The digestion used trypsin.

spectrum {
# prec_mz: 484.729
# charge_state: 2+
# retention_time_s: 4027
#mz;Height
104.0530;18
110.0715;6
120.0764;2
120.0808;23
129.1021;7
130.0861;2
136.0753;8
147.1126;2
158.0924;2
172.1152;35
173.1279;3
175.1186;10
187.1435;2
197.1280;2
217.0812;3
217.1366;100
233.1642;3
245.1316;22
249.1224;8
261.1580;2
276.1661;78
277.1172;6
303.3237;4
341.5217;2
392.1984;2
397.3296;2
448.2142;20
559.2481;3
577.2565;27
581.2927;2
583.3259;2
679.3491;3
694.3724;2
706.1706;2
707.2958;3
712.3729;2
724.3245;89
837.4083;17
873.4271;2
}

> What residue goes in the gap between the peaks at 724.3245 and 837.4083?
The gap comes to 113.0838. The residue that fits is leucine or isoleucine (L/I), residue mass 113.0841.

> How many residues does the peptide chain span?
8 amino acid residues.

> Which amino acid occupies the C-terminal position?
Arginine, written R.

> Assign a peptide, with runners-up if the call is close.
* MLFEGDTR (confidence 99%)

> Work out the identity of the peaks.
175.1186  y1
276.1661  y2
448.2142  y4
577.2565  y5
724.3245  y6
837.4083  y7
245.1316  b2
392.1984  b3
158.0924  y1-NH3
559.2481  y5-H2O
707.2958  y6-NH3
217.1366  a2
217.0812  internal DT
233.1642  internal LF-CO
249.1224  internal FE-CO
261.1580  internal LF
277.1172  internal FE
104.0530  immonium M
120.0808  immonium F

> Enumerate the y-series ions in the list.
y1, y2, y4, y5, y6 and y7.